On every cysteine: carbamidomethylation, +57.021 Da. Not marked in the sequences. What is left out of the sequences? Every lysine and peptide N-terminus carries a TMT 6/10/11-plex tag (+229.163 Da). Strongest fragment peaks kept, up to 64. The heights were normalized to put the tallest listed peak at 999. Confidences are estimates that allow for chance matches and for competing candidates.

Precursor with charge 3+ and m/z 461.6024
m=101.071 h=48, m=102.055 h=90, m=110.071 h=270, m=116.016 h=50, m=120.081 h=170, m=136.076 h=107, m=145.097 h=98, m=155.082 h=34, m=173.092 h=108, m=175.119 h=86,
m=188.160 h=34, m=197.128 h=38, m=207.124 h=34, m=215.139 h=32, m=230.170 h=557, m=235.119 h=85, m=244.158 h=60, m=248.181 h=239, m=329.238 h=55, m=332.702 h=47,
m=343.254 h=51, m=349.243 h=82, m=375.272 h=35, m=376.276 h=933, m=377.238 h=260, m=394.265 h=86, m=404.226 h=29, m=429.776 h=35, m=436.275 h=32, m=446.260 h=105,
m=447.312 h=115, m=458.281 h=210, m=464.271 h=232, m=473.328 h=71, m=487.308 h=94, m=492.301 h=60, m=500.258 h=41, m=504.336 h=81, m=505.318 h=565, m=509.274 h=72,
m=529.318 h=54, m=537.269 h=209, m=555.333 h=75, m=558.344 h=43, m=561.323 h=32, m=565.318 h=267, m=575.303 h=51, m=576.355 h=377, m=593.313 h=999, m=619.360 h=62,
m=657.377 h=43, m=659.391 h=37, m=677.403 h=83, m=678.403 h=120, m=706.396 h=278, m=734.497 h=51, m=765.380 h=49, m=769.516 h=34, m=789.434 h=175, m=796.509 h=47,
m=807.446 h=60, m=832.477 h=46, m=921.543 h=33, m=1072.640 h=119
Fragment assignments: 376.276 y1 +K, 505.318 y2 +E, 576.355 y3 +A, 677.403 y4 +T, 377.238 b1 +F, 464.271 b2 +S, 593.313 b3 +E, 706.396 b4 +L, 807.446 b5 +T, 487.308 y2-H2O, 244.158 y2-H2O 2+, 558.344 y3-H2O, 659.391 y4-H2O, 446.260 b2-H2O, 575.303 b3-H2O, 789.434 b5-H2O, 349.243 a1, 436.275 a2, 565.318 a3, 678.403 a4, 145.097 int TA-CO, 155.082 int TA-H2O, 173.092 int TA, 197.128 int LT-H2O, 215.139 int LT, 102.055 immonium E, 120.081 immonium F, 230.170 whole tag
Sequence: FSELTAEK [0.99]
Mods: only the fixed ones
Elemental formula: C57[13C]8H105N11[15N]2O19
Calculated monoisotopic mass: 1381.7859 Da
Mass error: -0.4 ppm
Intensity explained: 68%
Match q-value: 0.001
Protein match: T-complex protein 1 subunit epsilon (CCT5, P48643)
Protein positions: 345-352
Species: Homo sapiens
Residues whose order the peaks leave open: none

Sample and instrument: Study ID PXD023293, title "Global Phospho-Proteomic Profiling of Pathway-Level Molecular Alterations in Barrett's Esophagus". Sampled organism(s): Homo sapiens. Pilot study mapping proteome and phosphoproteome changes in Barrett's esophagus lesions versus paired adjacent normal squamous tissue and biopsies from non-Barrett's patients. Two cohorts of ten biopsies each (discovery, deeply fractionated; validation, shallow) were TMT-multiplexed, with phosphopeptide enrichment. Sample conditions: material: esophageal biopsy; multiplexed: Barrett's esophagus, paired adjacent normal and non-Barrett's control biopsies. Peptides were produced with trypsin as the protease. The instrument was Q Exactive HF-X. Fragments with a clear isotope pattern were recalculated as singly charged ions.